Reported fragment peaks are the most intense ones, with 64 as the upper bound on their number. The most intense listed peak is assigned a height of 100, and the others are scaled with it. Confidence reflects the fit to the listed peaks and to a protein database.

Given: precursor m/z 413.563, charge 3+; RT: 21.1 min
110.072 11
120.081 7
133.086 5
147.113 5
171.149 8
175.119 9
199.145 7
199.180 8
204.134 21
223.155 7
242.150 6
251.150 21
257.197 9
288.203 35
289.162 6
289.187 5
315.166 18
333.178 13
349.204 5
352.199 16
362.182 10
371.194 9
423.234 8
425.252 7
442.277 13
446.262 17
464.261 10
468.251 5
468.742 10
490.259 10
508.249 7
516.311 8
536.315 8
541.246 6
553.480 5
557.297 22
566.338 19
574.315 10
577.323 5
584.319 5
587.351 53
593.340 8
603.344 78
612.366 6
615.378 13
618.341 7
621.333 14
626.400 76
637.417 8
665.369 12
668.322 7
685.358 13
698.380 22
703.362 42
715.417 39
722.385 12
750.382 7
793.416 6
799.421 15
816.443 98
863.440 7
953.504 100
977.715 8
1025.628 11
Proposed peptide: ATLHLEQLEGK (firm, 99%)
Formula: C54H91N15O18
Intensity explained: 47%
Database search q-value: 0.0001
Protein match: Coatomer subunit gamma (CHLRE_06g310750v5, A0A2K3DRN1)
Protein's organism: Chlamydomonas reinhardtii
Precursor neutral mass: 1237.667 Da
Identified fragments: 110.072 = imm. H, 147.113 = y1, 204.134 = y2, 223.155 = int(LH-CO), 242.150 = int(QL), 251.150 = int(LH), 315.166 = y3-H2O, 333.178 = y3, 352.199 = int(TLH), 371.194 = int(LEQ), 423.234 = b4, 446.262 = y4, 468.251 = y8-H2O++, 468.742 = y8-NH3++, 508.249 = int(HLEQ), 536.315 = b5, 557.297 = y5-NH3, 574.315 = y5, 584.319 = y10++, 665.369 = b6, 685.358 = y6-H2O, 703.362 = y6, 793.416 = b7, 799.421 = y7-NH3, 816.443 = y7, 953.504 = y8

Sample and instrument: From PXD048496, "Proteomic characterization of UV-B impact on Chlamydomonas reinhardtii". Species sampled: Chlamydomonas reinhardtii. The sample: material: cells, membrane-enriched pellet; treatment: control (UV-B blocked); time: 16 h; medium: High Salt Medium. Proteins were proteolysed with trypsin. The spectra were recorded on Q Exactive HF.